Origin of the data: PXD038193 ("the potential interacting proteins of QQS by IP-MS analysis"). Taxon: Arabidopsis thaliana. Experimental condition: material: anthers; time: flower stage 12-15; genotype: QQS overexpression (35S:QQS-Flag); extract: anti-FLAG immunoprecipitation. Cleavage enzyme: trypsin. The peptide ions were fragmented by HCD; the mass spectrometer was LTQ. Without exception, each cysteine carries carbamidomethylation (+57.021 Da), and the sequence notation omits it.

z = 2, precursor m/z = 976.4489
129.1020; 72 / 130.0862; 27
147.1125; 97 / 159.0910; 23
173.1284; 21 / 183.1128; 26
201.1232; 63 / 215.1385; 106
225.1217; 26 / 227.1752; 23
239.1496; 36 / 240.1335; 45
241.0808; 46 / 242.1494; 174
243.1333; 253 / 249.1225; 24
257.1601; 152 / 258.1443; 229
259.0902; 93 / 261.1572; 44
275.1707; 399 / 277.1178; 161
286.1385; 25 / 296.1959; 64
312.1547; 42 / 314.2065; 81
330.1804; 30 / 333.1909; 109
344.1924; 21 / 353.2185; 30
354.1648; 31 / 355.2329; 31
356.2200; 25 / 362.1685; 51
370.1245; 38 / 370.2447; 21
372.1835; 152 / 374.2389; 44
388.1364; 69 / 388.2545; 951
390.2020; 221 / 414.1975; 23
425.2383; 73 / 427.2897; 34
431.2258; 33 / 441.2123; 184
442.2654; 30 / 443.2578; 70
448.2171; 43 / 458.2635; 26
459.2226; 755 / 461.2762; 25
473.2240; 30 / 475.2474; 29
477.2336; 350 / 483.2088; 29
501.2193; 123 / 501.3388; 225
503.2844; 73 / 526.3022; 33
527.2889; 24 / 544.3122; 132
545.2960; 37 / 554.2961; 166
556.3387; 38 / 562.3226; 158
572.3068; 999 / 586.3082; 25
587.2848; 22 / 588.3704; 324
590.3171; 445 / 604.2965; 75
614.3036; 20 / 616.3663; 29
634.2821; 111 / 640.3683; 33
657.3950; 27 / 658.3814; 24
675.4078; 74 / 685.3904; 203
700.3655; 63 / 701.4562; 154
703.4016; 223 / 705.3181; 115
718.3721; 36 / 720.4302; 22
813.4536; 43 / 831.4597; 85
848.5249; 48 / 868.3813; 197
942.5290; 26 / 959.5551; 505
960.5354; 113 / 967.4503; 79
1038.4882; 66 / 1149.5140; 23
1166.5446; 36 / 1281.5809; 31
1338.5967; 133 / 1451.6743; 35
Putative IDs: {"IEEELGDQAVYAGEDWK": 0.99}
Modifications: none | Elemental formula: C86H126N20O32 | Intensity explained: 16% | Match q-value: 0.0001 | Observed mass: 1950.883 Da | Residues whose order the peaks leave open: I1-E2, G13-E14
Assigned peaks: 147.11 y1 | 333.19 y2 | 448.22 y3 | 634.28 y5 | 705.32 y6 | 868.38 y7 | 967.45 y8 | 1038.49 y9 | 1166.54 y10 | 1281.58 y11 | 1338.60 y12 | 1451.67 y13 | 243.13 b2 | 501.22 b4 | 614.30 b5 | 129.10 y1-H2O | 130.09 y1-NH3 | 1149.51 y10-NH3 | 225.12 b2-H2O | 354.16 b3-H2O | 483.21 b4-H2O | 215.14 a2 | 473.22 a4 | 586.31 a5 | 159.09 imm(W)